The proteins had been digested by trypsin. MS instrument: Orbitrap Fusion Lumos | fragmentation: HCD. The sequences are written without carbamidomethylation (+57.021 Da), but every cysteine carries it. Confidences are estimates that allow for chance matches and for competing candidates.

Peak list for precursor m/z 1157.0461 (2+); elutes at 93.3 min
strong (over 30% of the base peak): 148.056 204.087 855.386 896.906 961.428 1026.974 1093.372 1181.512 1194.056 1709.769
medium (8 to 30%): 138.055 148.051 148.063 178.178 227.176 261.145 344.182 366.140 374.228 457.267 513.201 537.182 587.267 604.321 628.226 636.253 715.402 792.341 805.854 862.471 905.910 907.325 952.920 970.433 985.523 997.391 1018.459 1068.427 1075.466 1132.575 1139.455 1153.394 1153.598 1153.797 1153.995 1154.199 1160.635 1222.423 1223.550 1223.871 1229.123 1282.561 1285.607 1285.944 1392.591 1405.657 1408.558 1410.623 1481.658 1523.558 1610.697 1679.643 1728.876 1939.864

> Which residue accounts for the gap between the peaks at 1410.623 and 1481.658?
The difference is 71.035, which corresponds to alanine (A), residue mass 71.037.

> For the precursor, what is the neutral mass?
2312.078 Da, calculated as (m/z − 1.00728) × 2.

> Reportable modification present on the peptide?
The answer is no.

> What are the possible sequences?
AYYDDPNGTALTQAEVTELIE (firm, 99%)

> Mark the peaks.
148.06: y1
261.15: y2
374.23: y3
604.32: y5
1132.58: y10
513.20: b4
628.23: b5
997.39: b9
1068.43: b10
1181.51: b11
1282.56: b12
1410.62: b13
1481.66: b14
1610.70: b15
1709.77: b16
1939.86: b18
344.18: internal-TEL
457.27: internal-TELI

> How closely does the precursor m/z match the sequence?
Calc. m/z 1157.0421, error +3.5 ppm.